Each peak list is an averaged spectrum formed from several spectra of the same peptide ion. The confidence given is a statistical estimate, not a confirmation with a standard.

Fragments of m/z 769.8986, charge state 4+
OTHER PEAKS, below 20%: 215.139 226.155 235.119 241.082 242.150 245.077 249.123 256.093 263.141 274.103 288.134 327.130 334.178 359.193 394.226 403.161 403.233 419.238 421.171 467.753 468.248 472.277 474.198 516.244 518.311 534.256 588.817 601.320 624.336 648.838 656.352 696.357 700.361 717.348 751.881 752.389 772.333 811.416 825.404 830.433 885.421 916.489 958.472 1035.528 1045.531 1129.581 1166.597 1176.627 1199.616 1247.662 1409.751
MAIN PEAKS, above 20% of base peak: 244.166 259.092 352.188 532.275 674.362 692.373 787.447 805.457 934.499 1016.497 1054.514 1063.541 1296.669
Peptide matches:
- HPLAVSSLEELAN(+0.98)GTFLPAIGEIDELDPK: 0.99
Mods: deamidation on N13 | Calculated mass: 3075.5652 Da | Explained intensity: 76% | Protein: 2-oxoglutarate dehydrogenase E1 component (sucA, P0AFG3) | Order taken from the database: H1-P2, L3-A4, N13-F16, A19-G21, E22-D24, P28-K29
Ion assignments: y2 = 244.166; y3 = 359.193; y4 = 472.277; y5 = 601.320; y8 = 958.472; y11 = 1199.616; y12 = 1296.669; y12++ = 648.838; y13 = 1409.751; b2 = 235.119; b4 = 419.238; b5 = 518.311; b7 = 692.373; b8 = 805.457; b8++ = 403.233; b9 = 934.499; b9++ = 467.753; b10 = 1063.541; b10++ = 532.275; b11 = 1176.627; b11++ = 588.817; b12 = 1247.662; b12++ = 624.336; y2-H2O = 226.155; y7-H2O = 811.416; b7-H2O = 674.362; b8-H2O = 787.447; b8-H2O++ = 394.226; b9-H2O = 916.489; b10-H2O = 1045.531; b15-H2O++ = 751.881; b16-H2O++ = 825.404; int. EE-H2O = 241.082; int. AIG = 242.150; int. DE = 245.077; int. TF = 249.123; int. N(+0.98)GT-H2O = 256.093; int. EE = 259.092; int. N(+0.98)GT = 274.103; int. N(+0.98)GTF = 421.171; int. PAIGE = 468.248; b15-H2O++ 13C = 752.389

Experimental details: The sample material stems from Escherichia coli. Precursors were fragmented using HCD.